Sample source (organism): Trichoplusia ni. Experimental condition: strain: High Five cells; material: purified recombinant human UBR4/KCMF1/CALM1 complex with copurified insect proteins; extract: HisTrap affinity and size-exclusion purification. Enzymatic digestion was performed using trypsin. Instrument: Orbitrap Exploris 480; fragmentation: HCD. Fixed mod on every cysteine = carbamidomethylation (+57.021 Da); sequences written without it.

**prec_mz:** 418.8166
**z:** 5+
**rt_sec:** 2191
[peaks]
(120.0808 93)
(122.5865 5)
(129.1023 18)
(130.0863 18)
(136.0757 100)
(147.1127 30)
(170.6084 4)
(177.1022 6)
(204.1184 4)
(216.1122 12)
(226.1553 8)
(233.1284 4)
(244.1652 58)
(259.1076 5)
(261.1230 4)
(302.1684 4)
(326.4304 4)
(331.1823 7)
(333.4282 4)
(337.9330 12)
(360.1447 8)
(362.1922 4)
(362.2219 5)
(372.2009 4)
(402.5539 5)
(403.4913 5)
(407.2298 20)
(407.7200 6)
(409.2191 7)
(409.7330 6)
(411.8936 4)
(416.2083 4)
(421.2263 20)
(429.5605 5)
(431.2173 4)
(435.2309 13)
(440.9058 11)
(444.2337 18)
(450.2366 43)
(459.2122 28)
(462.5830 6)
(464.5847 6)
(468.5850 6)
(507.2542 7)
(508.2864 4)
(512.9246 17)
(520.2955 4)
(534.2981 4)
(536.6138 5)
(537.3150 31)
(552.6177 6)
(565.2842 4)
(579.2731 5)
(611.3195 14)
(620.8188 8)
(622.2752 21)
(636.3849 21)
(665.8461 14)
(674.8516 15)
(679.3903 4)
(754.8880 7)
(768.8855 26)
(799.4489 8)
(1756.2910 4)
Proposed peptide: SHRKFSAPRHGSMGFYPK 0.99
Modified residues: none
Chemical formula: C94H140N30O23S
Explained intensity: 61%
Bonds covered: 10 of 17
Protein: 60S ribosomal protein L3 (LOC113506956, A0A7E5WYP5)
Residues: 2-19
Organism: Trichoplusia ni
Order taken from the database: S1-S6, P8-R9, H10-G11
Ions assigned: Imm-F 120.08, y_2++ 122.59, y_1-H2O 129.10, y_1-NH3 130.09, Imm-Y 136.08, y_1 147.11, y_3++ 204.12, y_2-H2O 226.16, int(YP-CO) 233.13, y_2 244.17, int(YP) 261.12, b_6++ 372.20, y_3 407.23, b_7++ 407.72, b_11+++ 421.23, b_12+++ 450.24, b_14+++ 512.92, b_9++ 534.30, y_5 611.32, b_12-H2O++ 665.85, b_12++ 674.85, b_14++ 768.89